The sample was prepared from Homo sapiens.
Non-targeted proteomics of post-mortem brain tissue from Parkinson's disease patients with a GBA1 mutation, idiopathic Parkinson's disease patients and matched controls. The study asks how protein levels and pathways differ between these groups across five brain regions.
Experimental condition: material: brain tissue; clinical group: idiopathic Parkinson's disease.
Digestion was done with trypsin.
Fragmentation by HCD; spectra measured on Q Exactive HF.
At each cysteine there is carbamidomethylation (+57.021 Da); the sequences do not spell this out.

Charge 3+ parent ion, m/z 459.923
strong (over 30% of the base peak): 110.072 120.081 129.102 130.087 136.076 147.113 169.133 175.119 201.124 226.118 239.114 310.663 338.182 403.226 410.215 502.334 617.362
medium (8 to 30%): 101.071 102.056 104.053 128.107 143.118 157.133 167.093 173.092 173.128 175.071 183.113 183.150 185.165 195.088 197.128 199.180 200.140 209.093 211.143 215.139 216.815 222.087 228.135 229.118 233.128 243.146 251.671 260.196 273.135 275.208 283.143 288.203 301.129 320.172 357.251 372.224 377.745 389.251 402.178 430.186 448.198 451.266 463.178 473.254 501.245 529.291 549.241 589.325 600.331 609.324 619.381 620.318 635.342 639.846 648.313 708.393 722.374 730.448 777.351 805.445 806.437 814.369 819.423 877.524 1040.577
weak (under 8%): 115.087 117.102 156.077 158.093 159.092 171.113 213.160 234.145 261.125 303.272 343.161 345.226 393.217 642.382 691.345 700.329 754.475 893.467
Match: VTHYFIDLNKK
Conf.: 99%
Could also be: none found
Modifications: none
Calculated mass: 1376.7452 Da
Matched intensity: 45%
Bonds covered: 10 of 10
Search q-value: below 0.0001
Protein match: Phytanoyl-CoA hydroxylase-interacting protein (PHYHIP, Q92561)
Order taken from the database: none
Peaks accounted for:
110.072: immonium H
120.081: immonium F
129.102: y1-H2O
130.087: y1-NH3
136.076: immonium Y
147.113: y1
173.128: a2
183.113: b2-H2O
201.124: b2
251.671: y4++
275.208: y2
320.172: b3-H2O
338.182: b3
343.161: int DLN
372.224: y3-NH3
389.251: y3
393.217: y9+++
402.178: int THY
448.198: int HYF
473.254: a4
501.245: b4
502.334: y4
589.325: y9++
600.331: y5-NH3
617.362: y5
620.318: a5
639.846: y10++
648.313: b5
730.448: y6
1040.577: y8
Looks chimeric with: VPSYDPLK/2 at m/z 459.75, with b2 197.128, y2 260.196, y3 357.251, y5 635.342, y6 722.374, y7 819.423